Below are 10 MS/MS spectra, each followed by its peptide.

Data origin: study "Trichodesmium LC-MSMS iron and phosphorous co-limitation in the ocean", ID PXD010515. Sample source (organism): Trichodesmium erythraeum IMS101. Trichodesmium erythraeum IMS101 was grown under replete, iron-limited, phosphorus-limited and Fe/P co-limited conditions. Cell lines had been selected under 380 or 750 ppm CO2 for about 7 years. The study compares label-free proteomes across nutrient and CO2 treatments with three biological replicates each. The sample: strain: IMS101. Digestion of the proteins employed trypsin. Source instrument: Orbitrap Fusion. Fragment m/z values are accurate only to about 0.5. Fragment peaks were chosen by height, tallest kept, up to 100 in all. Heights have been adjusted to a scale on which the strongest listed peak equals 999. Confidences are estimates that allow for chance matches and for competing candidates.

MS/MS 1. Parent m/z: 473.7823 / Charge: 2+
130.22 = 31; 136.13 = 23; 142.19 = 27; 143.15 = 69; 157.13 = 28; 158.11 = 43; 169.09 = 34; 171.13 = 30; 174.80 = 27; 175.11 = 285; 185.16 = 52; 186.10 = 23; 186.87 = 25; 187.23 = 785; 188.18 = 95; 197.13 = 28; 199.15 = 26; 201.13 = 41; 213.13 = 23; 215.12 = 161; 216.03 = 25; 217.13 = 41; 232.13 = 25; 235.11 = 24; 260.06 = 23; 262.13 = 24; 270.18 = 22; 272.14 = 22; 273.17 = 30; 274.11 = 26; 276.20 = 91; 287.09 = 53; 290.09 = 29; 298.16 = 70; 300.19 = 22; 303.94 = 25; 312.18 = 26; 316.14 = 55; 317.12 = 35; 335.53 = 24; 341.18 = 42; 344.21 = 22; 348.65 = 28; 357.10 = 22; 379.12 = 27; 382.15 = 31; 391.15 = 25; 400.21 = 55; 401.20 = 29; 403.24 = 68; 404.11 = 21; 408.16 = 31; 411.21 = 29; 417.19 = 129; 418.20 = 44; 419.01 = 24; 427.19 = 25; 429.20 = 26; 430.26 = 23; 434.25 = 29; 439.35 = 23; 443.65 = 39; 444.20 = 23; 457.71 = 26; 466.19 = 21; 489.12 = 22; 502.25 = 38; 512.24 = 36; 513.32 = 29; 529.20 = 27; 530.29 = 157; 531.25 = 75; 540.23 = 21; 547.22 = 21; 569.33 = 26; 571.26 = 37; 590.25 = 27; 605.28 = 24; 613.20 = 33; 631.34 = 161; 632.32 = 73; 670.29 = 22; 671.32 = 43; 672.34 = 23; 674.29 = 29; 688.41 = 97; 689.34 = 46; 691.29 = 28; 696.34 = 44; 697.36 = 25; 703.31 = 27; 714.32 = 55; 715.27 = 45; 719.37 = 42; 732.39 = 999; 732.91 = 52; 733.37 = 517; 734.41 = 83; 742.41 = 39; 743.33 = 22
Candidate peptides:
1. TITTLLER: 99%
Share of listed intensity explained: 44%; Bonds covered: 3 of 7
Peaks accounted for: y1 175.11, a2 187.23, b2-H2O 197.13, b2 215.12, b3-H2O 298.16, y3 or b4 417.19, y4 or b5 530.29, y5 631.34, y5 isotope 632.32, y6 732.39

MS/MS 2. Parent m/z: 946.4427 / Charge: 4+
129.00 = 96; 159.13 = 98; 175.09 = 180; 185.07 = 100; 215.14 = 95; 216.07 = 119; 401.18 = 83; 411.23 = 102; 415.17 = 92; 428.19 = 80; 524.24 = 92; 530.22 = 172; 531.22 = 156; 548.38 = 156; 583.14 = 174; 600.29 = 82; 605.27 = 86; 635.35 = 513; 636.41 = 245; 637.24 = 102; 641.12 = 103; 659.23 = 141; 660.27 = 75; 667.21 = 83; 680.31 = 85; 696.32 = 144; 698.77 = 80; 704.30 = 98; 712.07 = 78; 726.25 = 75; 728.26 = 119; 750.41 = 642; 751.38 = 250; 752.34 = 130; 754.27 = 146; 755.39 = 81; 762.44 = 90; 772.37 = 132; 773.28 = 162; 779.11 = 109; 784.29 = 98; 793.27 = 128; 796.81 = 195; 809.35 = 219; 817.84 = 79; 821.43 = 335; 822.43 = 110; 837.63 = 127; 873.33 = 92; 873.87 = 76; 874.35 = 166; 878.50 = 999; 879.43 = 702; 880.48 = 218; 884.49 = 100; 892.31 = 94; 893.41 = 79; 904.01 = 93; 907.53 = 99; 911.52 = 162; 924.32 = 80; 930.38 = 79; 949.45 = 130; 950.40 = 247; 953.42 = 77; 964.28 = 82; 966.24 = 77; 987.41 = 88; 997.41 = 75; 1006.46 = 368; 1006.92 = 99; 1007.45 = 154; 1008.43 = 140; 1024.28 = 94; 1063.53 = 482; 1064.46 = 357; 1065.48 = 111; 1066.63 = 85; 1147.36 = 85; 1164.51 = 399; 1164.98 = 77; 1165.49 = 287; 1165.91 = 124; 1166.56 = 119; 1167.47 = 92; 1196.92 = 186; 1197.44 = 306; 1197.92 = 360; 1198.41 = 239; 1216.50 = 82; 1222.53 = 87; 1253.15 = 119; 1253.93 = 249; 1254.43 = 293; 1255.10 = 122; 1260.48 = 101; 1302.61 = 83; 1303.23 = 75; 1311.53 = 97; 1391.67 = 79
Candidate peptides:
1. GGKGDDELTGGM[+15.9949]GDDYLIGDHGTDILTGGAGADSFILR: 99%
Share of listed intensity explained: 48%; Bonds covered: 20 of 37
Peaks accounted for: y1 175.09, a3 215.14, y3 401.18, y7++ 411.23, b5 415.17, b6 530.22, y4 548.38, y5 635.35, y5 isotope 636.41, b7 659.23, b7 isotope 660.27, y21+++ or y14++ 696.32, b22+++ 726.25, y6 750.41, y6 isotope 751.38, b8-H2O 754.27, b8-H2O isotope 755.39, b8 772.37, y7 821.43, y7 isotope 822.43, b9 873.33, b26+++ 873.87, y8 878.50, y8 isotope 879.43, b10 930.38, y9 949.45, b11 987.41, y10 1006.46, y11 1063.53, y11 isotope 1064.46, y12 1164.51, b24++ 1197.44

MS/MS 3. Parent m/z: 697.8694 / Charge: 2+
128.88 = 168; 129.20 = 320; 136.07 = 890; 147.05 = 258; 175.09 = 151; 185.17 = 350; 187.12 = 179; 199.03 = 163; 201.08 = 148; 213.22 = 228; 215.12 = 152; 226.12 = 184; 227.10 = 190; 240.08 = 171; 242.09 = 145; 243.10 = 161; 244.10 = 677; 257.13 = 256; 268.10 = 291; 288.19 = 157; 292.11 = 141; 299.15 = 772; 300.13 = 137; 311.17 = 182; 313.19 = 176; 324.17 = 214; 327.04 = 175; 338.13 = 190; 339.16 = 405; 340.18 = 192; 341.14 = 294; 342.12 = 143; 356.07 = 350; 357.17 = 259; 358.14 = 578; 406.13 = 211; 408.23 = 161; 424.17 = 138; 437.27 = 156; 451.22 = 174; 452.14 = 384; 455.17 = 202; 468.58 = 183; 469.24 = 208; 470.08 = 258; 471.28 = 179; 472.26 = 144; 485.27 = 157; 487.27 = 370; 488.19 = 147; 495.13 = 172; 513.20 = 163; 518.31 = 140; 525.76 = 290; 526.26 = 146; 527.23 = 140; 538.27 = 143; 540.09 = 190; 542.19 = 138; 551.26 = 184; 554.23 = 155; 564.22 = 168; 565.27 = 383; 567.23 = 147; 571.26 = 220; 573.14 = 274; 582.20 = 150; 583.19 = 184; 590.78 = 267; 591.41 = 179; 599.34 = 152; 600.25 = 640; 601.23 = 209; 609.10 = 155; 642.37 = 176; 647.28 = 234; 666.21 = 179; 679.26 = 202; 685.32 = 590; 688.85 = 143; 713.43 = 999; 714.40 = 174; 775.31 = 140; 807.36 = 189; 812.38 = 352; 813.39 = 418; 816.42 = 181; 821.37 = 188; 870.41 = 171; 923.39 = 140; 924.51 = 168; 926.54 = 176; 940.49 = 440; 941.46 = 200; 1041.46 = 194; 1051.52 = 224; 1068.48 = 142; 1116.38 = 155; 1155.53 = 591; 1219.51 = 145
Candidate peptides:
1. YYQQVLIENPK: 99%
Share of listed intensity explained: 33%; Bonds covered: 9 of 10
Peaks accounted for: y1 147.05, y2-H2O 226.12, y2-NH3 227.10, y2 244.10, a2 299.15, b2 327.04, y3-NH3 341.14, y3 358.14, b3 455.17, y4 487.27, y4 isotope 488.19, b4-H2O 565.27, b4 583.19, y5 600.25, y5 isotope 601.23, precursor-H2O++ 688.85, y6 713.43, y6 isotope 714.40, y7 812.38, y8 940.49, y8 isotope 941.46, y9-NH3 1051.52, y9 1068.48

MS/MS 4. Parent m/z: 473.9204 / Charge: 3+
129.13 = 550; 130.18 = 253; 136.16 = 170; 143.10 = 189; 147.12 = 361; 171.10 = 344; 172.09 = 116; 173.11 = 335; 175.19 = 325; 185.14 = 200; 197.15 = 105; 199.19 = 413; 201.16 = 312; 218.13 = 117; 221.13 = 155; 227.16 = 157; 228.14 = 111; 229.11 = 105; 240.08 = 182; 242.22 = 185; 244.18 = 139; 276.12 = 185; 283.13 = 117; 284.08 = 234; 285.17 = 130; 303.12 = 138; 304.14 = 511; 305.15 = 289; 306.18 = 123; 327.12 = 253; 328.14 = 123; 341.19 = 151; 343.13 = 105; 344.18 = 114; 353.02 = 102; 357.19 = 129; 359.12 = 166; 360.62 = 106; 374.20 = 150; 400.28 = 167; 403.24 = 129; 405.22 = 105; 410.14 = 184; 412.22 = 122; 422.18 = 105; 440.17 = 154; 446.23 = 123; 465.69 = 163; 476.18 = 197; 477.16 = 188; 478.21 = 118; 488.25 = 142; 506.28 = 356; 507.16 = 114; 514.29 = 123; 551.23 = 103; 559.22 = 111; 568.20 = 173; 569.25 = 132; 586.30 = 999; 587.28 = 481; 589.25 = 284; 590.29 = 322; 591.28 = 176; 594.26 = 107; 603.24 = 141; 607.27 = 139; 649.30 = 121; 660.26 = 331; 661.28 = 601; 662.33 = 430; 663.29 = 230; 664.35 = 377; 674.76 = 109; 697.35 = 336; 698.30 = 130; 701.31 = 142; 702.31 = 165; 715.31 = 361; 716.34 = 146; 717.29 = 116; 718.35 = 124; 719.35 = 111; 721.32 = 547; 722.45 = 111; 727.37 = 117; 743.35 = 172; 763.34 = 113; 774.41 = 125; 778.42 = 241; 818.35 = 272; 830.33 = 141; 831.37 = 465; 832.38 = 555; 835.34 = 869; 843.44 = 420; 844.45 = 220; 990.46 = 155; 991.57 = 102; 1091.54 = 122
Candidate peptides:
1. AGSLTFKEPDNLK: 99%
Share of listed intensity explained: 21%; Bonds covered: 8 of 12
Peaks accounted for: b2 or y1-H2O 129.13, y1 147.12, y2-H2O 242.22, y3-NH3 357.19, y3 374.20, b5-H2O 412.22, y7++ 422.18, y5 586.30, y5 isotope 587.28, y12++ 674.76, y6 715.31, y6 isotope 716.34, y7 843.44, y7 isotope 844.45, y8 990.46, y8 isotope 991.57, y9 1091.54

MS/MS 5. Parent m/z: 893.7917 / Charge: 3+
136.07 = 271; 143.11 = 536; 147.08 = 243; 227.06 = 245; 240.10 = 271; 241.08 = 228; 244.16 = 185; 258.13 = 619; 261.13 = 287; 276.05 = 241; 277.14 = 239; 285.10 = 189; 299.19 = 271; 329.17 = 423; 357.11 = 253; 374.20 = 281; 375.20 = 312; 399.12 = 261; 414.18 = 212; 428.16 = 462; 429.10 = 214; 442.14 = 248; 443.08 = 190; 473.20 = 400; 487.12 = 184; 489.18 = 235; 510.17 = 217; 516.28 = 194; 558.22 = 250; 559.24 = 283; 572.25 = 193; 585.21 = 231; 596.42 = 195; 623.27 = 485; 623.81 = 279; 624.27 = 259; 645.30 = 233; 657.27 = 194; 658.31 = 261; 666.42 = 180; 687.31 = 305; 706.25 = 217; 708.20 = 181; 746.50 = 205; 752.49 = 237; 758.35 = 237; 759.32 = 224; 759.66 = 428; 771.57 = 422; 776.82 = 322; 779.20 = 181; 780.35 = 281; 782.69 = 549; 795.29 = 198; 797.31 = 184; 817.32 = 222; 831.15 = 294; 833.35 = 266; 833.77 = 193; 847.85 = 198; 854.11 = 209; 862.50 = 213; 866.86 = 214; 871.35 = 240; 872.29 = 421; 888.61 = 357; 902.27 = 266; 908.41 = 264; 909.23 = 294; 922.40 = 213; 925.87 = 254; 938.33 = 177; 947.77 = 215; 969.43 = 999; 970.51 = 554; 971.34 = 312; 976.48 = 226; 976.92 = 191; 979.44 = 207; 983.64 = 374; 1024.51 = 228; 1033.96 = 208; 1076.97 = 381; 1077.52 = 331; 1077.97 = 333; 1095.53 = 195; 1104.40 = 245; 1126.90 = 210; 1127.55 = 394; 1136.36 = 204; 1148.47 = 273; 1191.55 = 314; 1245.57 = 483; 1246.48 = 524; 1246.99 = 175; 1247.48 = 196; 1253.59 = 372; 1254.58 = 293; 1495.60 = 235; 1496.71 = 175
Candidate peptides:
1. GLQEVSDNRPPQLPPEYAEALVEK: 99%
Share of listed intensity explained: 22%; Bonds covered: 13 of 23
Peaks accounted for: immonium Y 136.07, a2 143.11, y1 147.08, y2 276.05, b3 299.19, y3-H2O 357.11, y3 375.20, b4 428.16, b5-NH3 510.17, y5 559.24, y11++ 623.27, y7 759.66, y8 922.40, y17++ 976.48, y18++ 1033.96, y19++ 1076.97, y20++ 1126.90, y10 1148.47, y21++ 1191.55, y11 1245.57

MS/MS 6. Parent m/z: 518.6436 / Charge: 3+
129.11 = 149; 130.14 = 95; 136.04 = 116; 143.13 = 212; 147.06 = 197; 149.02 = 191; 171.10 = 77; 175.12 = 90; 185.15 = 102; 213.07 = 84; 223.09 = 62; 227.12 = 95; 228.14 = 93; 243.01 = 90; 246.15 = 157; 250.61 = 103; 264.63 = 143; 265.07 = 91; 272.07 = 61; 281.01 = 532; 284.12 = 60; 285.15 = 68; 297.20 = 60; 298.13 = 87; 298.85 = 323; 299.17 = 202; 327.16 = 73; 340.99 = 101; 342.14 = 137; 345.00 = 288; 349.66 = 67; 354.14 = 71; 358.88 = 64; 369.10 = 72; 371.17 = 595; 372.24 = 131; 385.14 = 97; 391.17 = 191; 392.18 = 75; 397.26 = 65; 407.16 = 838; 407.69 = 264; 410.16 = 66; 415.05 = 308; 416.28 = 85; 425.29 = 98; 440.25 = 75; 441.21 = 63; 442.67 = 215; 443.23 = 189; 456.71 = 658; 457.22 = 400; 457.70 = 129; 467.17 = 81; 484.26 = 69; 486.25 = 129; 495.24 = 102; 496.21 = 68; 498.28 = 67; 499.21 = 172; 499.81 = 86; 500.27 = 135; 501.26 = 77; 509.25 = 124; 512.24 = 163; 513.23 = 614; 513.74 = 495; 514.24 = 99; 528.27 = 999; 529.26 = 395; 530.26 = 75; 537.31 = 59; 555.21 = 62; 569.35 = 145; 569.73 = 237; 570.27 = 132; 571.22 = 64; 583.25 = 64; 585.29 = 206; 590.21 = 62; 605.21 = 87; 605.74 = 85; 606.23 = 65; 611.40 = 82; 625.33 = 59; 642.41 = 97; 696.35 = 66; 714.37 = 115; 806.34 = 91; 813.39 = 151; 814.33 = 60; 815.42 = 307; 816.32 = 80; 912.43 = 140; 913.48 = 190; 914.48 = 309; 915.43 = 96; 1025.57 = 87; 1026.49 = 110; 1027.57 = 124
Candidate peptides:
1. RYAHIGDVIIAVVK: 99%
Share of listed intensity explained: 36%; Bonds covered: 11 of 13
Peaks accounted for: a1 or y1-H2O 129.11, immonium Y 136.04, y1 147.06, y2 246.15, b4++ 264.63, y3-H2O 327.16, b6++ 349.66, y7++ 371.17, b3 391.17, b7++ 407.16, b8++ 456.71, y5-NH3 512.24, y10++ or b9++ 513.74, b4 528.27, b10++ 569.73, b11++ 605.21, y6-NH3 625.33, y6 642.41, b7 813.39, b7 isotope 814.33, b8 912.43, y9 913.48, b9 1025.57

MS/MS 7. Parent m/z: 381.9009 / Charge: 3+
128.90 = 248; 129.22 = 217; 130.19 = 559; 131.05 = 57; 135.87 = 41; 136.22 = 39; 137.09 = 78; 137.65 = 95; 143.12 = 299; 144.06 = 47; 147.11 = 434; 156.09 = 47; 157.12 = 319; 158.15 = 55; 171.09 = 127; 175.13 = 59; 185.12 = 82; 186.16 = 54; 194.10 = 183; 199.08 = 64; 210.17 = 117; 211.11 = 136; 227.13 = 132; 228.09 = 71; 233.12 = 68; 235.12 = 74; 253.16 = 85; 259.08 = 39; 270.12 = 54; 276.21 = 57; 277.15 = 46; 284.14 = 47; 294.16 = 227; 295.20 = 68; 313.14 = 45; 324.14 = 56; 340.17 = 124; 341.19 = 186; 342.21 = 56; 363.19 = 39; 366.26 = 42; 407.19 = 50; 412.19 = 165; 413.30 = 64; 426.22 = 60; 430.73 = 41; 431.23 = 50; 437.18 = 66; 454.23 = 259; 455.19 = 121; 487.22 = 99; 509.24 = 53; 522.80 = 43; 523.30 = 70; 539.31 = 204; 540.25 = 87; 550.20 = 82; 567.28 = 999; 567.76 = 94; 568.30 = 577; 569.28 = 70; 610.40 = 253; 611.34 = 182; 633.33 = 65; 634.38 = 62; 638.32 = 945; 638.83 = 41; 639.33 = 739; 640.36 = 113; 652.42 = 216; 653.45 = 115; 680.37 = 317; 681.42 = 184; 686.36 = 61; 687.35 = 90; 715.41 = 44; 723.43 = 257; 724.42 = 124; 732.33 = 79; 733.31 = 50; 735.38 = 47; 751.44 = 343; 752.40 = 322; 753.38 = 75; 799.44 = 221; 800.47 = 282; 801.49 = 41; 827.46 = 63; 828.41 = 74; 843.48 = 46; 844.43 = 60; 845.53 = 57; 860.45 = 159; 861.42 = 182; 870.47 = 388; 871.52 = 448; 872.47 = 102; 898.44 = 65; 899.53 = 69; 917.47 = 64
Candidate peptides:
1. VAIARPELFK: 90%
Share of listed intensity explained: 10%; Bonds covered: 7 of 9
Peaks accounted for: a2 143.12, y1 147.11, b2 171.09, b3 284.14, y2 294.16, y3 407.19, y7++ 430.73, y8++ 487.22, y9++ 522.80, y5 633.33, y7 860.45

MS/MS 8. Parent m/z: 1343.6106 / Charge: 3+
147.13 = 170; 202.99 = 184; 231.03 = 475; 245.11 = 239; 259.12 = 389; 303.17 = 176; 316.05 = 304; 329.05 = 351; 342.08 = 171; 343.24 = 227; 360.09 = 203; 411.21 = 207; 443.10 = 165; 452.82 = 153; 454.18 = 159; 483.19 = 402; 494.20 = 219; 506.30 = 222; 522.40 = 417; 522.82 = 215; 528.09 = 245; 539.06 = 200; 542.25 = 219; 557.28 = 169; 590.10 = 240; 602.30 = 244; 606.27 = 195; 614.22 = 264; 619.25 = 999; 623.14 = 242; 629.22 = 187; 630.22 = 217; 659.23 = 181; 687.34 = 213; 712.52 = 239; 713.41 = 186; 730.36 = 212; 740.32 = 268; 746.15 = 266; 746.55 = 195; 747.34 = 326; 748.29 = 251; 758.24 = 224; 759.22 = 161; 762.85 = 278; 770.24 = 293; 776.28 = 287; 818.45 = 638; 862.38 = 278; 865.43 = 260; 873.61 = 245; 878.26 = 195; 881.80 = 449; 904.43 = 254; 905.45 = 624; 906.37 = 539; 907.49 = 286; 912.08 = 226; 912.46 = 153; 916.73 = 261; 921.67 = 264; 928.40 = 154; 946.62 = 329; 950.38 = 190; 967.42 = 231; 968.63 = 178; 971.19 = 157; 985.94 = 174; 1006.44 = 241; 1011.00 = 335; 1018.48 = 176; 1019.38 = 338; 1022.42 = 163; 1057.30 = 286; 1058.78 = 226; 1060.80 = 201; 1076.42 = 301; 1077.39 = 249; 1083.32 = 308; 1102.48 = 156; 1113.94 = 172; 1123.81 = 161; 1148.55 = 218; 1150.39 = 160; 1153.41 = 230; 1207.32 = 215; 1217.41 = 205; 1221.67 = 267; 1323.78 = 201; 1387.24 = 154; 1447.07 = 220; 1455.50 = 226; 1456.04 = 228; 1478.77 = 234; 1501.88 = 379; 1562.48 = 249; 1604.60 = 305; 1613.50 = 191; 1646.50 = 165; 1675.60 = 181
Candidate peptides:
1. TEADETTEEISAGALTEEKTEADETTEEISAGALTEEK: 90%
Share of listed intensity explained: 23%; Bonds covered: 12 of 37
Peaks accounted for: y1 147.13, a2 or y3++ 202.99, b2 231.03, y2-NH3 259.12, y4 506.30, y5-NH3 602.30, y5 619.25, b6-H2O 629.22, y7-NH3 730.36, y7 747.34, y8 818.45, y9 905.45, b9 1006.44, y10 1018.48, y20++ 1076.42, y28++ 1455.50, y14 1478.77

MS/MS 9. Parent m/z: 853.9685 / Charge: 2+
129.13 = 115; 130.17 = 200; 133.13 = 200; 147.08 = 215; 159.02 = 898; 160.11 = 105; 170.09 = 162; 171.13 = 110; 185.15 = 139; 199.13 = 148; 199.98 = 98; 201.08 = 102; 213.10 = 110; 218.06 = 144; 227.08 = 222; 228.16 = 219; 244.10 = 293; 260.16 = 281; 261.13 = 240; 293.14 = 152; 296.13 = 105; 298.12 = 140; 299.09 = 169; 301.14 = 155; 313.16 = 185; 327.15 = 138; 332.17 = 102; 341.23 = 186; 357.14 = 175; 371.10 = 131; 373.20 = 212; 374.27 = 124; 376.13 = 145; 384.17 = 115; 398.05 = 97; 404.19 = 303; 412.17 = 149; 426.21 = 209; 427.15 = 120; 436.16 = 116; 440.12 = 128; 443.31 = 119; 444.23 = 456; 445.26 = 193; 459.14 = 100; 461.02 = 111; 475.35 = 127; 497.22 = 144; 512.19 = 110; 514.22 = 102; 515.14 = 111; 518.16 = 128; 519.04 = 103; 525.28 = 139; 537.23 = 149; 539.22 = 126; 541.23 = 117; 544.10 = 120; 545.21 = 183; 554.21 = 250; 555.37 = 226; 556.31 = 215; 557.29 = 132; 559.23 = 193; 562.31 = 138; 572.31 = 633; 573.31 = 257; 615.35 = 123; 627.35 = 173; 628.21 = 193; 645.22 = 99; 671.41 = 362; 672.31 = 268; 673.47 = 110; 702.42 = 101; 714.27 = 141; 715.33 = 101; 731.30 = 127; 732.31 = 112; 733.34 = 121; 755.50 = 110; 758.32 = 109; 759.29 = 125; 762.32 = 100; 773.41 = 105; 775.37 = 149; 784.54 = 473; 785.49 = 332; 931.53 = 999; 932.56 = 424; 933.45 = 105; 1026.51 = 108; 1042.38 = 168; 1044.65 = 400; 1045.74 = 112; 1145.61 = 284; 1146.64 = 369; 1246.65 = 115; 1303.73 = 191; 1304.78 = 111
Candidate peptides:
1. WGC[+57.0215]GTTLFLVQALLK: 99%
Share of listed intensity explained: 36%; Bonds covered: 13 of 14
Peaks accounted for: y1 147.08, b2 244.10, y2 260.16, y3 373.20, a3 376.13, b3 404.19, y4 444.23, b4 461.02, b5-H2O 544.10, b5 562.31, y5 572.31, y5 isotope 573.31, b6-H2O 645.22, y6 671.41, b7-H2O 758.32, y7 784.54, y8 931.53, y8 isotope 932.56, y9 1044.65, y9 isotope 1045.74, y10 1145.61, y11 1246.65, y12 1303.73, y12 isotope 1304.78

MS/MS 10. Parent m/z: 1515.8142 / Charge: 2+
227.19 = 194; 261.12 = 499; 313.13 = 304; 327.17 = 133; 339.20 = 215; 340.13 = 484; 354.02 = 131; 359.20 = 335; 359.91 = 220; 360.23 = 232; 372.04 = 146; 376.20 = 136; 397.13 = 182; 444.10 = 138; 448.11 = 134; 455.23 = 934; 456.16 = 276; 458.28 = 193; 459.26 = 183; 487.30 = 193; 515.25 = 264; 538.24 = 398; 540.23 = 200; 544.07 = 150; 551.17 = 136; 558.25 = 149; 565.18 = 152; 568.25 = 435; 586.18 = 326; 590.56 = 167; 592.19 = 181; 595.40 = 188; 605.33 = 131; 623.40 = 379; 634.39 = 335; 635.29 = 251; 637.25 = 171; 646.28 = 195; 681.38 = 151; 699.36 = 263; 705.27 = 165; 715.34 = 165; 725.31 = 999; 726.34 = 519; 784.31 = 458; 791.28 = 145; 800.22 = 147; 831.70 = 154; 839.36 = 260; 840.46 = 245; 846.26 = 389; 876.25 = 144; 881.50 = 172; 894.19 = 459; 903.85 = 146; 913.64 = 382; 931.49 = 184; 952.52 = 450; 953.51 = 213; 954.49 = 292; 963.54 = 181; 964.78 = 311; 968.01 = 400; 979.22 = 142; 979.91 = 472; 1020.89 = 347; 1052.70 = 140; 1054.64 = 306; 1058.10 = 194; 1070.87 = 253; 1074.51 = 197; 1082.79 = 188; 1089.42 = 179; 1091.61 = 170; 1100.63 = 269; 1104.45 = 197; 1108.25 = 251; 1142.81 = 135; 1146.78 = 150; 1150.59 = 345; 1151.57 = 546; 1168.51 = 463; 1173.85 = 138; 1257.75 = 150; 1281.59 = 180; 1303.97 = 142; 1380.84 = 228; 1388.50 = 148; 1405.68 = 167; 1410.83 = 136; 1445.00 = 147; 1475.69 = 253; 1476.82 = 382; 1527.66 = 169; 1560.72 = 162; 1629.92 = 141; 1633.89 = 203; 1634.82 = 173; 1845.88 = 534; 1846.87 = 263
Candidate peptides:
1. ILPIEDMPYLPDGTPIDVVLNPLGVPSR: 90%
Share of listed intensity explained: 27%; Bonds covered: 13 of 27
Peaks accounted for: b2 227.19, y3 359.20, y4 458.28, y5 515.25, a5 538.24, b6 681.38, y7 725.31, y7 isotope 726.34, a7 784.31, y8 839.36, y9 952.52, y9 isotope 953.51, y19++ 979.91, y11 1150.59, y14 1475.69, a14 1527.66, y16 1633.89, y16 isotope 1634.82, y18 1845.88, y18 isotope 1846.87